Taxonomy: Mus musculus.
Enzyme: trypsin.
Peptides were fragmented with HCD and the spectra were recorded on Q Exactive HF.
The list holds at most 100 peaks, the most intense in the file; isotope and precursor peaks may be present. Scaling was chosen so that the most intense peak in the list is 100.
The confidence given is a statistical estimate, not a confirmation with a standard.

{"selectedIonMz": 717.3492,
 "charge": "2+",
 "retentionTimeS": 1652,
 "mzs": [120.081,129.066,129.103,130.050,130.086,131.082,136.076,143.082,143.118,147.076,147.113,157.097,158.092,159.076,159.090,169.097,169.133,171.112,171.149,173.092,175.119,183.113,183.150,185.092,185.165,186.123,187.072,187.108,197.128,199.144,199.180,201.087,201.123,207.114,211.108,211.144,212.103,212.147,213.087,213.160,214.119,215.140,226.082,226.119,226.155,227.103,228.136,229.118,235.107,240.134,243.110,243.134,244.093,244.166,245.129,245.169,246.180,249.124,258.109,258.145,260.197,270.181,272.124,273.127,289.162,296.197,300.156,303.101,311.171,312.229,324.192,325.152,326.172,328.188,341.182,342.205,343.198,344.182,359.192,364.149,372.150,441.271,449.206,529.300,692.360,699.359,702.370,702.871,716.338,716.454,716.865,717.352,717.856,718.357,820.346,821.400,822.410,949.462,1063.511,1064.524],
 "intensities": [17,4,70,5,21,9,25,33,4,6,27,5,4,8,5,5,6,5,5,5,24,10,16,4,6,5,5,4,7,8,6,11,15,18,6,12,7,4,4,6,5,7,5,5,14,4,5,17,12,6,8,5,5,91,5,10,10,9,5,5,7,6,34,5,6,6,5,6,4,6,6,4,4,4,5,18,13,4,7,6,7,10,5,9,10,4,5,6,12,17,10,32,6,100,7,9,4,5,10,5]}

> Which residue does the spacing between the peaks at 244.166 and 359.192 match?
It works out to 115.026, which fits aspartate (D) (residue mass 115.027).

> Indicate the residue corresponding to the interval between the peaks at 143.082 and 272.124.
Delta = 129.042; match: glutamate (E) (residue mass 129.043).

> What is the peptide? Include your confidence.
AAEVNQEYGLDPK
Estimated confidence: 0.99

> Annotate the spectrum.
m/z 129.103: y1-H2O
m/z 130.086: y1-NH3
m/z 136.076: immonium Y
m/z 143.082: b2
m/z 147.113: y1
m/z 226.155: y2-H2O
m/z 244.166: y2
m/z 245.169: y2 13C
m/z 272.124: b3
m/z 273.127: b3 13C
m/z 300.156: int(AEV)
m/z 326.172: int(LDP)
m/z 341.182: y3-H2O
m/z 359.192: y3
m/z 372.150: int(NQE)
m/z 449.206: int(YGLD)
m/z 529.300: y5
m/z 692.360: y6
m/z 717.352: precursor++
m/z 717.856: precursor++ 13C
m/z 821.400: y7
m/z 822.410: y7 13C
m/z 949.462: y8
m/z 1063.511: y9
m/z 1064.524: y9 13C

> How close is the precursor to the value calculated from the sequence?
Compared with the calculated m/z (717.3490), the error amounts to +0.3 ppm.

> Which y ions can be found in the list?
y1, y2, y3, y5, y6, y7, y8 and y9.

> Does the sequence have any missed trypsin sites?
Missed sites: 0.